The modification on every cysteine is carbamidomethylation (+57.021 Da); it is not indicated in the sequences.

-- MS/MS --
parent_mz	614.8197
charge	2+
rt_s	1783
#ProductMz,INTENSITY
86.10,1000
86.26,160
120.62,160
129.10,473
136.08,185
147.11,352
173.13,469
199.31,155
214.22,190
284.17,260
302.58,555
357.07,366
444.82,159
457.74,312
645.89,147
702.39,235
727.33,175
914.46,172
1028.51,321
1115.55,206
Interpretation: ISGGPDGFTLHK
Match confidence: secure, 99%
Molecular formula: C55H85N15O17 | Precursor error: +0.0 ppm | Cleavages seen: 6 of 11 | Organism: Aspergillus brasiliensis
Ion assignments: 147.11 is y1+ +K; 284.17 is y2+ +H; 702.39 is y6+; 914.46 is y8+ +PD; 457.74 is y8++; 1028.51 is y10+ +GG; 1115.55 is y11+ +S; 129.10 is y1-H2O+; 173.13 is a2+; 86.10 is imm L/I

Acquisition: The sample comes from Aspergillus brasiliensis CBS 101740. Recorded for this sample: strain: CBS 101740; material: conidia; treatment: untreated control; dose: 0 J/cm2. The proteins were cleaved with trypsin. The instrument in this experiment was Q Exactive HF.